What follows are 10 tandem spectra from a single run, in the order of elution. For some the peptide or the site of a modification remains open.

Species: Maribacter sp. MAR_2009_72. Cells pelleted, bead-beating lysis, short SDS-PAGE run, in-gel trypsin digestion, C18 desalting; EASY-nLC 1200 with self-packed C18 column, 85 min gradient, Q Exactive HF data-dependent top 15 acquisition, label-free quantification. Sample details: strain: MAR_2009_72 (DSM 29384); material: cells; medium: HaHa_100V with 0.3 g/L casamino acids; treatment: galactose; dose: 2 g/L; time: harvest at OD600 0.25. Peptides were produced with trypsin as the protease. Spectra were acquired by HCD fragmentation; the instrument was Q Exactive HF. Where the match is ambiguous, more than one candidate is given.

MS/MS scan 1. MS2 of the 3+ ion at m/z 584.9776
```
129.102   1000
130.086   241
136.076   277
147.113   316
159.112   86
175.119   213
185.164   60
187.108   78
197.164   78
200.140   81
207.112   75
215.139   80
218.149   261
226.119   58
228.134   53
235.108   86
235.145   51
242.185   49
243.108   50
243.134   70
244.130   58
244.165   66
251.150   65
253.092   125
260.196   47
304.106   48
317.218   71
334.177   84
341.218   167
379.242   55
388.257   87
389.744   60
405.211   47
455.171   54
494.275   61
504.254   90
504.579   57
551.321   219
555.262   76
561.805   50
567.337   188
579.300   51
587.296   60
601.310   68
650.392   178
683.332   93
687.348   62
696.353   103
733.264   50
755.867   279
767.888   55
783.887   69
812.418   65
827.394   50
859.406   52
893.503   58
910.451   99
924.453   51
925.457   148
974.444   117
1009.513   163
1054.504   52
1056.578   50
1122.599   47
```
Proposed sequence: KIHDMAYDKVYAVAK via the M+1 peak (firm, 99%)
Calculated monoisotopic mass: 1750.9076 Da; Observed mass: 1751.911 Da (M+1 peak)
Annotation: y1-H2O+ at 129.102, y1-NH3+ at 130.086, imm. Y at 136.076, y1+ at 147.113, y3++ at 159.112, y2-H2O+ at 200.140, int. AY-CO at 207.112, y2+ at 218.149, int. AY at 235.108, b2+ at 242.185, int. DK at 244.130, int. IH at 251.150, int. HD at 253.092, y3+ at 317.218, int. VYA at 334.177, b3+ at 379.242, y4+ at 388.257, y7++ at 389.744, int. YAVA at 405.211, int. HDMA at 455.171, b4+ at 494.275, y5+ at 551.321, b10++ at 601.310, y6+ at 650.392, y12++ at 687.348, b6+ at 696.353, y13++ at 755.867, b13++ at 767.888, y14++ at 812.418, b7+ at 859.406, y8+ at 893.503, b8+ at 974.444, y9+ at 1056.578

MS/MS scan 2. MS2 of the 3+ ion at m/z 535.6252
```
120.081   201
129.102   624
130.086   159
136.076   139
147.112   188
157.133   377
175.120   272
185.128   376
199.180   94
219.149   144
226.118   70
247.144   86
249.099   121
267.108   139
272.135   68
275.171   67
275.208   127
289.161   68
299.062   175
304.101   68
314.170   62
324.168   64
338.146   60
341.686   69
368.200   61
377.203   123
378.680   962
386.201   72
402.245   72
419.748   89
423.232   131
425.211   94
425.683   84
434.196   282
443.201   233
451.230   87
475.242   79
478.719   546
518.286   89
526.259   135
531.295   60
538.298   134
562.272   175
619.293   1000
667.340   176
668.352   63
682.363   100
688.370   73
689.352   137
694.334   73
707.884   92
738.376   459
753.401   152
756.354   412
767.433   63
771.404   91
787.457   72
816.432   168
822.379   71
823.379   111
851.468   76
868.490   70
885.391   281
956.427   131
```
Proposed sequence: RKPNADAIAELSYR via the M+1 peak (firm, 99%)
Calculated monoisotopic mass: 1602.8478 Da; Observed mass: 1603.854 Da (M+1 peak)
Annotation: imm. Y at 136.076, y1+ at 175.120, b5-H2O++ at 275.171, b6++ at 341.686, b7-H2O++ at 368.200, b7++ at 377.203, y3+ at 425.211, y4+ at 538.298, y5+ at 667.340, b6+ at 682.363, y6+ at 738.376, b7+ at 753.401, y7+ at 851.468

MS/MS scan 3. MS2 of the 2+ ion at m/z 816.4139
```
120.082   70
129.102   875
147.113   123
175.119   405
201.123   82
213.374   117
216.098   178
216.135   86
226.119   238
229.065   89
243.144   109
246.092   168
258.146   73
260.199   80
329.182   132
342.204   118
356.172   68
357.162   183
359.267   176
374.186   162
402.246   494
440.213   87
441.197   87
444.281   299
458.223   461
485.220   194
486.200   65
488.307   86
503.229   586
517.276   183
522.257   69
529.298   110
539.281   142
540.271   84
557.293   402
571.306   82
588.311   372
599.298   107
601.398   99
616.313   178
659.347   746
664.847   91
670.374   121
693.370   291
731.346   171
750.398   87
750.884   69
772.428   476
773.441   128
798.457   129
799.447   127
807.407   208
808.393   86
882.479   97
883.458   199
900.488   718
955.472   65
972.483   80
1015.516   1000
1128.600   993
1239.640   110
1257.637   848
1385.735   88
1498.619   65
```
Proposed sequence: MNKELDQLAADNIR via the M+1 peak (tentative, 50%); alternatively MNKEIDQLAADNIR via the M+1 peak (tentative, 50%)
Observed mass: 1630.813 Da (M+1 peak)
Annotation (top candidate): y1+ at 175.119, b2-NH3+ at 229.065, int. NK at 243.144, b2+ at 246.092, int. KE at 258.146, b3-H2O+ at 356.172, b3-NH3+ at 357.162, b3+ at 374.186, y3+ at 402.246, b4-H2O+ at 485.220, b4-NH3+ at 486.200, b4+ at 503.229, y4+ at 517.276, b9++ at 522.257, y5+ at 588.311, b5+ at 616.313, y6+ at 659.347, y12++ at 693.370, b6+ at 731.346, y13++ at 750.398, y7+ at 772.428, precursor-NH3++ at 807.407, y8-H2O+ at 882.479, y8-NH3+ at 883.458, y8+ at 900.488, b8+ at 972.483, y9+ at 1015.516, y10+ at 1128.600, y11-H2O+ at 1239.640, y11+ at 1257.637, y12+ at 1385.735

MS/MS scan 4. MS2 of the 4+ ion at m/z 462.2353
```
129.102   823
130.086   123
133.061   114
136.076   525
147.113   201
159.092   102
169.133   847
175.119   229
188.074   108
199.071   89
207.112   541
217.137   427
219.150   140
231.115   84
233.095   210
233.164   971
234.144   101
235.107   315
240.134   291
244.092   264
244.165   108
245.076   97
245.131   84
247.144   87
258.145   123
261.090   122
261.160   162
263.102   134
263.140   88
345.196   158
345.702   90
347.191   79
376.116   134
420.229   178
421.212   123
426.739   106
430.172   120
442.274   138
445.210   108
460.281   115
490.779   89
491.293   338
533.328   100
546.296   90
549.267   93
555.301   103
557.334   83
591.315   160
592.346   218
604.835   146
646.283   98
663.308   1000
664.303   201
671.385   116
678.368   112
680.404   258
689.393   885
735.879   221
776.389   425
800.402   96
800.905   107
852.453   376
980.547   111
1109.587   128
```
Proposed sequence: LMEDFVEKYPTSTKR via the M+2 peak (firm, 99%)
Calculated monoisotopic mass: 1842.9186 Da; Observed mass: 1844.912 Da (M+2 peak)
Annotation: imm. Y at 136.076, y1+ at 175.119, a2+ at 217.137, b2+ at 245.131, y6++ at 345.196, int. MED at 376.116, y8++ at 490.779, y4+ at 491.293, y9-H2O++ at 546.296, y9++ at 555.301, y5+ at 592.346, y10++ at 604.835, y6-H2O+ at 671.385, y11++ at 678.368, y6+ at 689.393, y12++ at 735.879, y13++ at 800.402, y13++ M+1 at 800.905, y7+ at 852.453, y8+ at 980.547, y9+ at 1109.587

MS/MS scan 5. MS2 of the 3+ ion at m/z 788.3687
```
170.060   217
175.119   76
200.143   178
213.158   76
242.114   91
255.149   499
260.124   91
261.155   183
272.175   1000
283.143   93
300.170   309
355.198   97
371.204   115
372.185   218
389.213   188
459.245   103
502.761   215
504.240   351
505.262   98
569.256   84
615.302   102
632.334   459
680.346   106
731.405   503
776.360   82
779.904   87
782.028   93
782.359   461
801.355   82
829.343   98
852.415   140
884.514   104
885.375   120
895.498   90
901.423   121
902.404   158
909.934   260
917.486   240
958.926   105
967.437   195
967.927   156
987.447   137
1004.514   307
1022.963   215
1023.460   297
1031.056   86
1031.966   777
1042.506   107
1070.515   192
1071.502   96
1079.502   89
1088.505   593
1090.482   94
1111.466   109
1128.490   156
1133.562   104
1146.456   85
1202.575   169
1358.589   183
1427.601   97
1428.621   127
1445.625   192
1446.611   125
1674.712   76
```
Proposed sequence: WLEDDRSPETESWVKDQNK via the M+1 peak (firm, 99%)
Calculated monoisotopic mass: 2361.0873 Da; Observed mass: 2362.084 Da (M+1 peak)
Annotation: y2+ at 261.155, a2+ at 272.175, b2+ at 300.170, y3-H2O+ at 371.204, y3-NH3+ at 372.185, y3+ at 389.213, y7++ at 459.245, y8++ at 502.761, y4+ at 504.240, y5-NH3+ at 615.302, y5+ at 632.334, y6+ at 731.405, precursor-H2O+++ at 782.028, precursor-NH3+++ at 782.359, y14++ at 852.415, b7-NH3+ at 885.375, y15-NH3++ at 901.423, b7+ at 902.404, y15++ at 909.934, y7+ at 917.486, y16-NH3++ at 958.926, y16++ at 967.437, b16++ at 987.447, y8+ at 1004.514, y17-H2O++ at 1022.963, y17-NH3++ at 1023.460, y17++ at 1031.966, y18-H2O++ at 1079.502, y18++ at 1088.505, b9-NH3+ at 1111.466, b9+ at 1128.490, y9+ at 1133.562, b11+ at 1358.589, b12-H2O+ at 1427.601, b12+ at 1445.625

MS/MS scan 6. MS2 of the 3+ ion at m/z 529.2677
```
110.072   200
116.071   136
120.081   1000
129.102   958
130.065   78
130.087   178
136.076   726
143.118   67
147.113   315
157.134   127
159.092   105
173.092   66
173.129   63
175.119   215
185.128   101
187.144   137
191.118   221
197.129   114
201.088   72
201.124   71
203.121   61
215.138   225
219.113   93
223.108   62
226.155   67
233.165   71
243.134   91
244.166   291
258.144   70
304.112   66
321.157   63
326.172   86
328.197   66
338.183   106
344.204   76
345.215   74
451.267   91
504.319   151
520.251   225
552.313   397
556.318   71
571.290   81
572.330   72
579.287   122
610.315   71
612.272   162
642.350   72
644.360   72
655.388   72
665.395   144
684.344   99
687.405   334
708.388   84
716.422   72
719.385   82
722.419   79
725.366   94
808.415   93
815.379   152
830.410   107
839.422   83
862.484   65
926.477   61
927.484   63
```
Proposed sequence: AFFSGFAHVINAM[+15.9949]R via the M+2 peak (speculative, 35%)
Observed mass: 1584.781 Da (M+2 peak)
Annotation: imm. H at 110.072, imm. F at 120.081, y1+ at 175.119, a2+ at 191.118, b2+ at 219.113, a3+ at 338.183, y5-CH4SO+ at 556.318, y6-CH4SO+ at 655.388, y6+ at 719.385, y7-NH3+ at 839.422, y8+ at 927.484

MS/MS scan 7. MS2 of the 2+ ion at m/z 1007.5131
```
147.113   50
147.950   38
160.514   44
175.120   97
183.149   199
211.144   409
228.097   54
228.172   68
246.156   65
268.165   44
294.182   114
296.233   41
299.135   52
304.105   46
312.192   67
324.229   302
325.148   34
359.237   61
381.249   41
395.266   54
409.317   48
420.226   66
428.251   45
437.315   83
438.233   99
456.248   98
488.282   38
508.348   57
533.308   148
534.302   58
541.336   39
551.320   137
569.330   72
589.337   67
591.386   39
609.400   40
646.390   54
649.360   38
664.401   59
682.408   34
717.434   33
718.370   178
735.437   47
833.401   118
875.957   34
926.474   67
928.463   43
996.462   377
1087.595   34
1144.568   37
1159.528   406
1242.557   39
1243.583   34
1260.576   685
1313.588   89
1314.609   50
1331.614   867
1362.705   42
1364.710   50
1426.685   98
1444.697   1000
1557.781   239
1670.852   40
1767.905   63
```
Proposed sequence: GSTPLILATYYDETEIAR via the M+1 peak (firm, 99%)
Calculated monoisotopic mass: 2012.0102 Da; Observed mass: 2013.012 Da (M+1 peak)
Annotation: y1+ at 175.120, int. PL-CO at 183.149, int. PL at 211.144, b3-H2O+ at 228.097, y2+ at 246.156, int. TPL-H2O at 294.182, int. TPL at 312.192, int. PLI at 324.229, b4-H2O+ at 325.148, y3+ at 359.237, a5+ at 428.251, int. PLIL at 437.315, b5-H2O+ at 438.233, b5+ at 456.248, y4+ at 488.282, int. PLILA at 508.348, a6+ at 541.336, b6-H2O+ at 551.320, b6+ at 569.330, y5+ at 589.337, int. PLILAT at 609.400, b7-H2O+ at 664.401, b7+ at 682.408, y6+ at 718.370, b8-H2O+ at 735.437, y7+ at 833.401, y15-NH3++ at 875.957, y16-NH3++ at 926.474, y8+ at 996.462, y9+ at 1159.528, y10-H2O+ at 1242.557, y10+ at 1260.576, y11-H2O+ at 1313.588, y11+ at 1331.614, y12-H2O+ at 1426.685, y12+ at 1444.697, y13+ at 1557.781, y14+ at 1670.852, y15+ at 1767.905

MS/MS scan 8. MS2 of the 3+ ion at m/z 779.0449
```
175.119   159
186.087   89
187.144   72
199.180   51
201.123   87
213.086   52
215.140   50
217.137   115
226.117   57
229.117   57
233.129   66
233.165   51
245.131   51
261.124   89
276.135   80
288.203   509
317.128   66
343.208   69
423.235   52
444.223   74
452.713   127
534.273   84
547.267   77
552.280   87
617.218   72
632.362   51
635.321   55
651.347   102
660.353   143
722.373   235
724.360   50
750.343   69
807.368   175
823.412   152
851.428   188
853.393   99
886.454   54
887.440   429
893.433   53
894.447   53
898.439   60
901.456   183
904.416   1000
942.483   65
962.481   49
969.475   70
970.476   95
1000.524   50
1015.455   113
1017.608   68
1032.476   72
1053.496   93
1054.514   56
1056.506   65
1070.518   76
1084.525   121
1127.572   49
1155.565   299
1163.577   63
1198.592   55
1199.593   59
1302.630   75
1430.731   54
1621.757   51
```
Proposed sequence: VYFHLYFNAFQPGSEMDIR via the M+1 peak (firm, 99%)
Calculated monoisotopic mass: 2333.0939 Da; Observed mass: 2334.113 Da (M+1 peak)
Annotation: y1+ at 175.119, int. NA at 186.087, int. DI-CO at 201.123, int. QP at 226.117, int. DI at 229.117, b2-H2O+ at 245.131, int. FQ at 276.135, y2+ at 288.203, int. AFQP at 444.223, y8++ at 452.713, y4+ at 534.273, b4+ at 547.267, b5+ at 660.353, y6+ at 750.343, y7+ at 807.368, b6+ at 823.412, y8+ at 904.416, a7+ at 942.483, b7+ at 970.476, y9-NH3+ at 1015.455, y9+ at 1032.476, b8+ at 1084.525, a9+ at 1127.572, b9+ at 1155.565, b10+ at 1302.630

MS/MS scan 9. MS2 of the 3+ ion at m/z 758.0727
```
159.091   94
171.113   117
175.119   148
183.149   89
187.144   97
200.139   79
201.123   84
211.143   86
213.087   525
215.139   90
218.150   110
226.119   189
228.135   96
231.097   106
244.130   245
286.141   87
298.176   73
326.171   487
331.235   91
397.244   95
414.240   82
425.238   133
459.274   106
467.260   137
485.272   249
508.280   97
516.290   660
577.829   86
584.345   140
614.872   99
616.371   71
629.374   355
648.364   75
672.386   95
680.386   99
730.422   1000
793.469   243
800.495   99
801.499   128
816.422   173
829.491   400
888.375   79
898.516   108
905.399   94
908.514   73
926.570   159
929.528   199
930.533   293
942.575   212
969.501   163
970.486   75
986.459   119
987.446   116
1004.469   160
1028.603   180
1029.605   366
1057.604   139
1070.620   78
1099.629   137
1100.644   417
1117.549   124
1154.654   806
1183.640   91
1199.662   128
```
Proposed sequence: TELNGQDFVIPDLVTIGNVAR via the M+1 peak (firm, 99%)
Calculated monoisotopic mass: 2270.1907 Da; Observed mass: 2271.196 Da (M+1 peak)
Annotation: int. IG at 171.113, y1+ at 175.119, int. IP-CO at 183.149, int. TI-CO at 187.144, int. LN-CO at 200.139, int. VT at 201.123, int. IP at 211.143, b2-H2O+ at 213.087, int. TI at 215.139, int. LN at 228.135, b2+ at 231.097, b3-H2O+ at 326.171, int. VIPD at 425.238, y5+ at 516.290, y11++ at 577.829, y6+ at 629.374, y7+ at 730.422, y8+ at 829.491, b8-NH3+ at 888.375, b8+ at 905.399, y9+ at 942.575, b9-H2O+ at 986.459, b9-NH3+ at 987.446, b9+ at 1004.469, y10+ at 1057.604, b10+ at 1117.549, y11+ at 1154.654

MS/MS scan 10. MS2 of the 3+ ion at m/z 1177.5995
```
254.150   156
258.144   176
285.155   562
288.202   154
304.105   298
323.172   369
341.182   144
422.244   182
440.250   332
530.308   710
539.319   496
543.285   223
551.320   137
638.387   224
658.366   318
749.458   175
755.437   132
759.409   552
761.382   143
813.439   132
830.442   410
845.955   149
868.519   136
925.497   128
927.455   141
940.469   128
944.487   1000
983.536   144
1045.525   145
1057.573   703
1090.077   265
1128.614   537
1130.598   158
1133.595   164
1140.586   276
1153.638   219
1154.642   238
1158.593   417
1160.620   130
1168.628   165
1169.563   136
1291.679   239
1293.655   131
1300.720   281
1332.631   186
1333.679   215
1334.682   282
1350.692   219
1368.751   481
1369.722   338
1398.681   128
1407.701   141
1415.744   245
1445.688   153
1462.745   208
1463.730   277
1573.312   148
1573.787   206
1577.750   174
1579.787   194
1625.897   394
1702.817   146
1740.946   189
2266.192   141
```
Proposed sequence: NGLVSMIDNTFASPVNQN[+0.9840]PIDFGIDIVIHSATK via the M+2 peak (tentative, 45%); alternatively NGLVSMIDNTFASPVN[+0.9840]QNPIDFGIDIVIHSATK via the M+2 peak (speculative, 35%); alternatively NGLVSMIDNTFASPVNQ[+0.9840]NPIDFGIDIVIHSATK via the M+2 peak (speculative, 5%)
Observed mass: 3529.777 Da (M+2 peak)
Annotation (top candidate): b3+ at 285.155, y5+ at 543.285, y7+ at 755.437, y15++ at 813.439, y8+ at 868.519, y9+ at 983.536, y20++ at 1090.077, y21++ at 1133.595, y11+ at 1153.638, y11+ M+1 at 1154.642, y12+ at 1300.720, b13-H2O+ at 1332.631, y26-H2O++ at 1398.681, y26++ at 1407.701, y13+ at 1415.744, y15+ at 1625.897, y16+ at 1740.946, y21+ at 2266.192